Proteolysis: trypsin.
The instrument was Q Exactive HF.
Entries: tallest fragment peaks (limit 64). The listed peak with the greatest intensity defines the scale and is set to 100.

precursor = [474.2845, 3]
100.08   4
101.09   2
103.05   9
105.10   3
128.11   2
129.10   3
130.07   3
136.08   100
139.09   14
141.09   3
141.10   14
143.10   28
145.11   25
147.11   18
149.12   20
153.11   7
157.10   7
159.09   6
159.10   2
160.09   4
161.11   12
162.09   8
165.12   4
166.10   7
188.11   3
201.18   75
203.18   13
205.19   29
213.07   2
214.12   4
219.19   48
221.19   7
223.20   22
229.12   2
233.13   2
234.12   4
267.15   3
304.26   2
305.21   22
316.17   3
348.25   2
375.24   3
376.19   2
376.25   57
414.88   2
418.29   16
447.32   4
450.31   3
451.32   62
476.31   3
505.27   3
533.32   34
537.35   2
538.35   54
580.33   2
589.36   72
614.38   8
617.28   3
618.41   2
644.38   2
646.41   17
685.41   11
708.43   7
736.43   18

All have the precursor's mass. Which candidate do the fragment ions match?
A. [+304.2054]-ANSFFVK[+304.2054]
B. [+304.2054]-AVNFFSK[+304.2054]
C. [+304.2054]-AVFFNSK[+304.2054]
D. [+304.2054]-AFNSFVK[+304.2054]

B, i.e. [+304.2054]-AVNFFSK[+304.2054].

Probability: 95%
Fragment matches:
305.21	cleaved tag
348.25	a1
376.25	b1
447.32	a2
451.32	y1
538.35	y2
589.36	b3
685.41	y3
708.43	a4
736.43	b4